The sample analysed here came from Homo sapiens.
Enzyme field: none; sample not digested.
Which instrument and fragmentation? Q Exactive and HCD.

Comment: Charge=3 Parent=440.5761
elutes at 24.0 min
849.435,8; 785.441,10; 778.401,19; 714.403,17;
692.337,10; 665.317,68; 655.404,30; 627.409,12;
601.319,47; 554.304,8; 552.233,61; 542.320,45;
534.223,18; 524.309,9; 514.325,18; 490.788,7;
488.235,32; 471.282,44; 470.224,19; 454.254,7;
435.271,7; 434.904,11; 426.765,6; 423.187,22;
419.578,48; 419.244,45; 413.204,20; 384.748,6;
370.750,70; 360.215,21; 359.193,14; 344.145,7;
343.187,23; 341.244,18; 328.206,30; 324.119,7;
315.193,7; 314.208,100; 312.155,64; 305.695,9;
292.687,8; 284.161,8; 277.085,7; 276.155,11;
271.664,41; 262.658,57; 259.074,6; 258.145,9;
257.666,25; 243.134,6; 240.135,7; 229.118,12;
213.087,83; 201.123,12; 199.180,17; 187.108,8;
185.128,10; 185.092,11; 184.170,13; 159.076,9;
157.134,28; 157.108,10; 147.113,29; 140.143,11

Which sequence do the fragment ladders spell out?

The precursor's neutral mass is 1318.706 Da, given m/z 440.5761 and charge 3+.

y ions, from the C-terminus, starting at water plus a proton (19.018):
y1 147.113: +128.095 = K
y2 276.155: +129.042 = E
y3 423.187: +147.032 = M(+15.99)
y4 552.233: +129.046 = E
y5 665.317: +113.084 = L/I
y6 778.401: +113.084 = L/I
y7 849.435: +71.034 = A
Difference between MH+ and the last y ion: 470.28 = an unresolved gap

b series, reading in from the N-terminus, initial value a proton (1.007):
b2 343.187: +342.180 = a gap that could be R + W
b3 471.282: +128.095 = K
b4 542.320: +71.038 = A
b5 655.404: +113.084 = L/I

Together the steps give [gap 342.180]KALLEM[Oxidation]EK, with each open stretch written as its mass. L stands for leucine or isoleucine, which have the same mass.

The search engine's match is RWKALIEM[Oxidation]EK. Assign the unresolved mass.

342.180: RW, 342.180 by calculation
Calculated mass 1318.707 Da; observed 1318.706 Da.

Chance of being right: 99%
Fragment ions:
ion	m/z
y1	147.113
y2	276.155
y3	423.187
y4	552.233
y5	665.317
y6	778.401
y7	849.435
b2	343.187
b3	471.282
b4	542.320
b4(2+)	271.664
b5	655.404
b5(2+)	328.206
b6(2+)	384.748
y2-H2O	258.145
y3-CH4SO	359.193
y4-CH4SO	488.235
y4-H2O	534.223
y5-CH4SO	601.319
y6-CH4SO	714.403
y7-CH4SO	785.441
b3-NH3	454.254
b4-H2O	524.309
b4-H2O(2+)	262.658
a2	315.193
a4	514.325
a5	627.409
precursor-CH4SO(3+)	419.244
precursor-NH3(3+)	434.904
precursor-CH4SO(3+) iso1	419.578